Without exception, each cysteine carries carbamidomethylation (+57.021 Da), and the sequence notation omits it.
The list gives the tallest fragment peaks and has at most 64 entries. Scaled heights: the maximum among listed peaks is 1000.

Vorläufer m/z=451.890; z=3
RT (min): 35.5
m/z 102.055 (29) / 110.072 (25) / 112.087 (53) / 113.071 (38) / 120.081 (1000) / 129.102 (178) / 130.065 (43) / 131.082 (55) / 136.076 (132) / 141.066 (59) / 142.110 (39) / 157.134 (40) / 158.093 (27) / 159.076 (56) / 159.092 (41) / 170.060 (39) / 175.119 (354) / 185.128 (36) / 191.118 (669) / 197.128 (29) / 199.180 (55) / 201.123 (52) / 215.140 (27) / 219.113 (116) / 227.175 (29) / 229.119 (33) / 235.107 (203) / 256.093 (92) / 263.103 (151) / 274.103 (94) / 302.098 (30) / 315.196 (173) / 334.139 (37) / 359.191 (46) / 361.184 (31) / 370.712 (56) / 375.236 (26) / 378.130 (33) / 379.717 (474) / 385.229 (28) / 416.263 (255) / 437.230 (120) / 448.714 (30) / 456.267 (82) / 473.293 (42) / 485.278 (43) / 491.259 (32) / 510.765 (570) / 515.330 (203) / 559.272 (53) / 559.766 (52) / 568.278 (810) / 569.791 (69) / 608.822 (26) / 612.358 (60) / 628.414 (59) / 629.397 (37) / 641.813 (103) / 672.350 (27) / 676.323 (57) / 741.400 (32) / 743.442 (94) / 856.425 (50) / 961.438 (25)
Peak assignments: 175.12 -> y(1)+ +R, 473.29 -> y(4)+ +AAR, 315.20 -> y(6)++ +GV, 379.72 -> y(7)++ +E, 437.23 -> y(8)++ +D, 510.77 -> y(9)++ +F, 568.28 -> y(10)++ +D, 641.81 -> y(11)++ +F, 219.11 -> b(2)+ +AF, 334.14 -> b(3)+ +D, 158.09 -> y(1)-NH3+, 385.23 -> y(3)-NH3+, 456.27 -> y(4)-NH3+, 612.36 -> y(6)-NH3+, 741.40 -> y(7)-NH3+, 370.71 -> y(7)-H2O++, 856.43 -> y(8)-NH3+, 559.27 -> y(10)-H2O++, 559.77 -> y(10)-NH3++, 191.12 -> a(2)+, 235.11 -> int FD-CO, 263.10 -> int FD, 302.10 -> int DEG, 378.13 -> int DFD, 102.06 -> imm. E, 112.09 -> imm. R-NH3, 120.08 -> imm. F
Peptide candidates: {"AFDFDEGVAARR": "99%"}
Mods: none
Formula: C59H88N18O19
Monoisotopic mass: 1352.6473 Da
Cleavages seen: 8 of 11
Source protein: Acyl-CoA hydratase (FRAAL0884, Q0RSB3)
Species: Frankia alni
Measured neutral mass: 1352.648 Da

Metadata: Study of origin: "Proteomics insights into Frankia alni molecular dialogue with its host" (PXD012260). Organism of origin: Frankia alni ACN14a. Recorded for this sample: strain: ACN14a. Protein digestion was performed with trypsin. The instrument in this experiment was Q Exactive.